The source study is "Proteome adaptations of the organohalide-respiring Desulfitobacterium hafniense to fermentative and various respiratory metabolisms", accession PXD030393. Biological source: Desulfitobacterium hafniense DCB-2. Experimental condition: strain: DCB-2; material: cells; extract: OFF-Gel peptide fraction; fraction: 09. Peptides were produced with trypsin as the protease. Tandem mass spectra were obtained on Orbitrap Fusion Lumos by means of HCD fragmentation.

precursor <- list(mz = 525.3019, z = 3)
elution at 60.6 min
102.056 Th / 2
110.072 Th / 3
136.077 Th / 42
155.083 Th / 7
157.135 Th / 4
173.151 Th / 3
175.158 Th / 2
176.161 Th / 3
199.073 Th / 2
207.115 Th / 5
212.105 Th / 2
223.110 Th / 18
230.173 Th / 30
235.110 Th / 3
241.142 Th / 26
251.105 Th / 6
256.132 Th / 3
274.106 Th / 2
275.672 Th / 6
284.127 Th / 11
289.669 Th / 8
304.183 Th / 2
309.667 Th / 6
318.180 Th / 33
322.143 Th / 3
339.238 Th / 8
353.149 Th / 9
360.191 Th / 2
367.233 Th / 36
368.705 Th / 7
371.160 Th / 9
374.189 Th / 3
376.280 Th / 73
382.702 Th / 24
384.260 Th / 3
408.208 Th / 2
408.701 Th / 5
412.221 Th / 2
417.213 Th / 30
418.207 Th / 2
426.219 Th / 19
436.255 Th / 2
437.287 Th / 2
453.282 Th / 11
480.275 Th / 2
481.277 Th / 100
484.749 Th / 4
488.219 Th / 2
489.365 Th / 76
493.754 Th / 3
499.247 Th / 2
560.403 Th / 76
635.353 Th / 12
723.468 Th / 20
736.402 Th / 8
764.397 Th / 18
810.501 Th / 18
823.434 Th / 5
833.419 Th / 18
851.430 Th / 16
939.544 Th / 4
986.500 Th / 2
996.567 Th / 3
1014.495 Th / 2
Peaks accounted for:
376.280  y1+
489.365  y2+
560.403  y3+
723.468  y4+
810.501  y5+
939.544  y6+
996.567  y7+
367.233  b1+
481.277  b2+
241.142  b2++
289.669  b3++
635.353  b4+
318.180  b4++
764.397  b5+
382.702  b5++
851.430  b6+
426.219  b6++
1014.495  b7+
309.667  b4-NH3++
374.189  b5-NH3++
833.419  b6-H2O+
417.213  b6-H2O++
339.238  a1+
453.282  a2+
736.402  a5+
823.434  a6+
986.500  a7+
155.083  int. PG
207.115  int. YA-CO
212.105  int. NP
223.110  int. SY-CO
235.110  int. YA
251.105  int. SY
274.106  int. GES
284.127  int. PGE
322.143  int. SYA
371.160  int. PGES
102.056  imm E
110.072  imm H
136.077  imm Y
230.173  whole tag
Plausible peptides:
* (+229.16)-HNPGESYALK(+229.16) - very strong
Chemical formula: C65[13C]8H114N16[15N]2O20
Intensity explained: 91%
Bond coverage: 9 of 9
Protein match: Diguanylate cyclase/phosphodiesterase with PAS/PAC sensor(S) (Dhaf_4544, B8FWP7)
Observed mass: 1572.884 Da
Order taken from the database: none